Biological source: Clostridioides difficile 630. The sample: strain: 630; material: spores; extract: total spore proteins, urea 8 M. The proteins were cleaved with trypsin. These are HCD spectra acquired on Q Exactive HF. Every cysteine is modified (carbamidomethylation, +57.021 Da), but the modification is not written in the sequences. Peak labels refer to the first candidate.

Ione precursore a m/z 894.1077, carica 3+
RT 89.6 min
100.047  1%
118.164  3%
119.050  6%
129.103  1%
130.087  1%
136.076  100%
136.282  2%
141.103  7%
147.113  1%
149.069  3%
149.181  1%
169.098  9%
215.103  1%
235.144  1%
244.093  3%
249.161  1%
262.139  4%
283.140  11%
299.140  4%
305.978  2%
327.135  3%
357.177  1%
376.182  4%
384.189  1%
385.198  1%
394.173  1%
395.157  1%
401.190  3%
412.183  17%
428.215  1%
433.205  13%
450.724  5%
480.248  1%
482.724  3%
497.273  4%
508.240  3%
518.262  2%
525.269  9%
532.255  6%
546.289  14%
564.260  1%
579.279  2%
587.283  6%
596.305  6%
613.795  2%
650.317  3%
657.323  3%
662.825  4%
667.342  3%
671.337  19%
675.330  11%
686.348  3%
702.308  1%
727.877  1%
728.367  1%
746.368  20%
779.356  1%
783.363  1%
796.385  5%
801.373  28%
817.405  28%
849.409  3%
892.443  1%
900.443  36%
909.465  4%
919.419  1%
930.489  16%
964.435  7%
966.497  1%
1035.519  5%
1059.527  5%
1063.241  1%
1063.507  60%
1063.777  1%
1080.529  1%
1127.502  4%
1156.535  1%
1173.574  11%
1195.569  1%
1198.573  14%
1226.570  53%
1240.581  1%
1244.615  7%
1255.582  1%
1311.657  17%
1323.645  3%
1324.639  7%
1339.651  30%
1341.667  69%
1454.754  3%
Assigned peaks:
- 129.10: y(1)-18
- 130.09: y(1)-17
- 136.08: imm Y
- 141.10: int PA-28
- 147.11: y(1)
- 169.10: int PA
- 215.10: b(2)
- 244.09: int NE
- 262.14: y(2)
- 283.14: int PAN
- 299.14: int YY-28
- 327.14: int YY
- 357.18: int NEL
- 376.18: y(3)
- 401.19: b(7)^2
- 412.18: int PANE
- 428.22: int ANEL
- 433.21: y(4)
- 450.72: b(8)^2
- 525.27: int PANEL
- 532.26: b(9)^2
- 546.29: y(5)
- 587.28: b(5)
- 596.31: int PANELA
- 657.32: y(6)-18
- 662.83: y(13)-17^2
- 671.34: y(13)^2
- 675.33: y(6)
- 686.35: b(6)
- 727.88: y(14)^2
- 746.37: y(7)
- 783.36: b(7)-18
- 801.37: b(7)
- 817.41: y(8)
- 900.44: b(8)
- 930.49: y(9)
- 1059.53: y(10)
- 1063.51: b(9)
- 1173.57: y(11)
- 1198.57: a(10)
- 1226.57: b(10)
- 1244.62: y(12)
- 1311.66: a(11)
- 1323.65: y(13)-18
- 1324.64: y(13)-17
- 1339.65: b(11)
- 1341.67: y(13)
- 1454.75: y(14)
ID: VDRTDVDVYYIPANELAAELGNDK (99%)
PTMs: none; Calculated monoisotopic mass: 2679.3028 Da; Mass error: -0.6 ppm; Explained intensity: 88%; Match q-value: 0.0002; Protein match: Ferredoxin/flavodoxin oxidoreductase,gamma subunit (CD630_01180, Q18CK6); Protein's organism: Clostridioides difficile; Observed mass: 2679.301 Da